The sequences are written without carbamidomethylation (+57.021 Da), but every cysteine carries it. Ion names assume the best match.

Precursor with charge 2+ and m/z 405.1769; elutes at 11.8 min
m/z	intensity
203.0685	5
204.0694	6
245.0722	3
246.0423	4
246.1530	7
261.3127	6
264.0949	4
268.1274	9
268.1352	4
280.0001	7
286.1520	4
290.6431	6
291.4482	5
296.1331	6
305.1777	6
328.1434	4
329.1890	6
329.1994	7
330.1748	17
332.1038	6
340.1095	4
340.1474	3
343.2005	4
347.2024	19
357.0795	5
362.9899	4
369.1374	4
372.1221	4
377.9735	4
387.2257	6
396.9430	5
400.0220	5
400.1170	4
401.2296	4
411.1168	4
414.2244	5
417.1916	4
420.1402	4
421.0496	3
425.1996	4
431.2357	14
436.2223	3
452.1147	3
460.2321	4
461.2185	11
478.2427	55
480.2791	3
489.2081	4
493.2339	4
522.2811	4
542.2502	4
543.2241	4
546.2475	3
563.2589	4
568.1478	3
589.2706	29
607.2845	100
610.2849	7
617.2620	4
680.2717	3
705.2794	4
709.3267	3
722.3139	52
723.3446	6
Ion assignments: 246.1530 y_2 +AR, 347.2024 y_3 +T, 478.2427 y_4 +M, 607.2845 y_5 +E, 722.3139 y_6 +D, 203.0685 b_2 +SD, 332.1038 b_3 +E, 329.1890 y_3-H2O, 330.1748 y_3-NH3, 460.2321 y_4-H2O, 461.2185 y_4-NH3, 589.2706 y_5-H2O, 705.2794 y_6-NH3
Likeliest peptide: SDEMTAR (confidence 0.99)
Modified residues: none | Chemical formula: C30H52N10O14S | Precursor error: +0.9 ppm | Intensity explained: 57% | Bonds covered: 5 of 6 | Protein's organism: Caulobacter vibrioides | Observed mass: 808.339 Da

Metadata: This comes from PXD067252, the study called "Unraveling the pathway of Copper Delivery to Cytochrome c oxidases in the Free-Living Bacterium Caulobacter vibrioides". The sample derives from Caulobacter vibrioides NA1000. Recorded for this sample: strain: NA1000; material: whole cells. The sample was digested using trypsin. Acquisition instrument: timsTOF Pro.